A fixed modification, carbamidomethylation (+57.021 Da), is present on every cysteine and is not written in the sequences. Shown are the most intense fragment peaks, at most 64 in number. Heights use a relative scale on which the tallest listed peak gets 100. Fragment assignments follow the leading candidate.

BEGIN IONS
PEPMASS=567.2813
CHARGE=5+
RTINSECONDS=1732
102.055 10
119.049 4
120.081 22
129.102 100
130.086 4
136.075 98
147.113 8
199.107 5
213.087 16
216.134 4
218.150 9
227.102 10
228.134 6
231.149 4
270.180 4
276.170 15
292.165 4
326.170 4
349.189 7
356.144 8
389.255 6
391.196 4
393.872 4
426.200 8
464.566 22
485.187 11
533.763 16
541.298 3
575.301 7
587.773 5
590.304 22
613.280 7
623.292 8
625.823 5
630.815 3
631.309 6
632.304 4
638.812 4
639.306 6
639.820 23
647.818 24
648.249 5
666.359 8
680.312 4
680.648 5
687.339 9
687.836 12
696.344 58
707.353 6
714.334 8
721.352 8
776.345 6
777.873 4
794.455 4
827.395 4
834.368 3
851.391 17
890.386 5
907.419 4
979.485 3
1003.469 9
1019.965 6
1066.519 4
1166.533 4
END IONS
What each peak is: immonium E = 102.055; immonium F = 120.081; y1-H2O = 129.102; y1-NH3 = 130.086; immonium Y = 136.075; y1 = 147.113; int PE-CO = 199.107; int PD = 213.087; int SK = 216.134; y2 = 218.150; int PE = 227.102; int LN = 228.134; b2 = 276.170; int YK = 292.165; int PDL = 326.170; y3 = 349.189; int PEE = 356.144; b3 = 389.255; int LNY = 391.196; y10(3+) = 393.872; y7(2+) = 426.200; y12(3+) = 464.566; int PEEE = 485.187; y9(2+) = 533.763; int PDLSK = 541.298; b9(2+) = 575.301; y10(2+) = 590.304; b10-H2O(2+) = 630.815; b10-NH3(2+) = 631.309; y11-H2O(2+) = 638.812; y11-NH3(2+) = 639.306; b10(2+) = 639.820; y11(2+) = 647.818; int PEEEY = 648.249; b5 = 666.359; y17(3+) = 680.312; y17(3+) isotope = 680.648; y12-H2O(2+) = 687.339; y12-NH3(2+) = 687.836; y12(2+) = 696.344; y6 = 714.334; b11(2+) = 721.352; y13(2+) = 777.873; b6 = 794.455; b13(2+) = 827.395; y7-NH3 = 834.368; y7 = 851.391; y8 = 979.485; y17(2+) = 1019.965; y9 = 1066.519
Best hit: FKLNYKPEEEYPDLSKHNNHMAK 99%
Calculated monoisotopic mass: 2831.3701 Da
Precursor mass error: +0.0 ppm
Matched intensity: 90%
Cleavages seen: 16 of 22
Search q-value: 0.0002
Protein: Creatine kinase M-type (CKM, P06732)
Taxon: Homo sapiens
Order not shown by the fragments: F1-K2, N4-Y5, P7-E9, N18-H20

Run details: The sample was sourced from Homo sapiens. The sample: material: right atrium biopsy; clinical group: mitral valve regurgitation; fraction: 9. The digestion used trypsin. MS instrument: Q Exactive | fragmentation: HCD.